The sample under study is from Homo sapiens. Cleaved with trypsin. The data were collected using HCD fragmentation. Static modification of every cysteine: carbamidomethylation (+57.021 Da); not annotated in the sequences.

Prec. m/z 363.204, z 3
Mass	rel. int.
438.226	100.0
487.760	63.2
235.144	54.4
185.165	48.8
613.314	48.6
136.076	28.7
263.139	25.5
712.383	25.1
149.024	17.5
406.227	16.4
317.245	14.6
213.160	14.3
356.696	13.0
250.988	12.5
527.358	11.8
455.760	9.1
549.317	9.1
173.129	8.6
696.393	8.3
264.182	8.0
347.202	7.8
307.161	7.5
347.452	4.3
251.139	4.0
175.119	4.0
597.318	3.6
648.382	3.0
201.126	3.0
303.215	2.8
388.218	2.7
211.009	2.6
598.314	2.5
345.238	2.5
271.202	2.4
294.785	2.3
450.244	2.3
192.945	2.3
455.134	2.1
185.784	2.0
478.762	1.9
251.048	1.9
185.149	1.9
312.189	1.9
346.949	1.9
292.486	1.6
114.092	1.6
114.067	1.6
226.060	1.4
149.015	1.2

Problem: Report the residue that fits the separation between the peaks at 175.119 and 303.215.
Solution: The residue matching the gap of 128.096 is lysine (K), residue mass 128.095.

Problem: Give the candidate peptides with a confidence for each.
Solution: IVYVYM[Oxidation]KR
Estimated probability: 99%

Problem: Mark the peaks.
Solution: 438.226: y6++, 487.760: y7++, 235.144: internal VY-CO, 185.165: a2, 613.314: y4, 136.076: imm(Y), 263.139: internal VY, 712.383: y5, 406.227: y6-CH4SO++, 213.160: b2, 356.696: y5++, 455.760: y7-CH4SO++, 549.317: y4-CH4SO, 307.161: y4++, 175.119: y1, 648.382: y5-CH4SO, 303.215: y2, 292.486: y6+++